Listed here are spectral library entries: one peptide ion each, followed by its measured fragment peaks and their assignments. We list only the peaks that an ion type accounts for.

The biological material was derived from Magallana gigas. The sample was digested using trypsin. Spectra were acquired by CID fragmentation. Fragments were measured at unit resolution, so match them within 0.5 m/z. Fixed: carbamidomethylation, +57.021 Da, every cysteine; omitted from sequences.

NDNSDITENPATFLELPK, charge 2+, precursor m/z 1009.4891
-----
546.30 (103) [b5]
599.45 (130) [y5]
641.38 (111) [b6-H2O]
642.34 (164) [b6-NH3]
659.38 (239) [b6]
743.41 (102) [b7-NH3]
746.54 (221) [y6]
847.54 (143) [y7]
871.33 (168) [b8-H2O]
872.36 (178) [b8-NH3]
889.54 (124) [b8]
986.34 (268) [b9-NH3]
997.66 (260) [y9-H2O]
998.62 (602) [y9-NH3]
999.68 (302) [y9-NH3 isotope]
1015.60 (193) [y9]
1111.68 (129) [y10-H2O]
1129.67 (851) [y10]
1130.70 (285) [y10 isotope]
1258.62 (506) [y11]
1259.64 (154) [y11 isotope]
1359.80 (999) [y12]
1360.77 (374) [y12 isotope]
1472.86 (202) [y13]
1661.77 (100) [b15]
1757.94 (138) [b16-NH3]
1774.88 (250) [b16]
1775.89 (105) [b16 isotope]
-----
Conf.: 99%

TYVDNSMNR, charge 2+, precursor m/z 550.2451
-----
237.20 (330) [a2]
265.22 (240) [b2]
364.33 (74) [b3]
418.46 (100) [y7++]
479.34 (56) [b4]
541.65 (999) [prec-H2O++]
621.34 (67) [y5]
736.38 (267) [y6]
737.42 (154) [y6 isotope]
835.44 (610) [y7]
836.44 (350) [y7 isotope]
-----
Conf.: 95%

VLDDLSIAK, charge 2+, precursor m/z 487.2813
-----
185.14 (182) [a2]
213.13 (193) [b2]
328.30 (34) [b3]
418.31 (60) [y4]
443.27 (27) [b4]
478.13 (153) [prec-H2O++]
531.27 (42) [y5]
646.38 (64) [y6]
647.41 (29) [y6 isotope]
761.39 (999) [y7]
762.40 (319) [y7 isotope]
827.41 (80) [b8]
828.44 (22) [b8 isotope]
874.46 (67) [y8]
875.56 (28) [y8 isotope]
-----
Conf.: 99%

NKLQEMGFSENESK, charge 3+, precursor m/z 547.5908
-----
347.27 (177) [y6++]
372.86 (326) [b6++]
401.30 (291) [b7++]
420.88 (462) [y7++]
449.34 (295) [y8++]
474.84 (916) [b8++]
477.26 (191) [y4]
518.33 (450) [b9++]
579.33 (304) [y10++]
582.89 (204) [b10++]
606.22 (300) [y5]
607.25 (122) [y5 isotope]
613.27 (465) [b5]
614.28 (163) [b5 isotope]
643.39 (267) [y11++]
676.25 (123) [y6-NH3]
693.29 (999) [y6]
694.28 (367) [y6 isotope]
700.00 (530) [y12++]
744.38 (255) [b6]
747.76 (165) [b13++]
801.35 (250) [b7]
802.32 (146) [b7 isotope]
840.33 (216) [y7]
897.31 (523) [y8]
898.31 (200) [y8 isotope]
-----
Conf.: 99%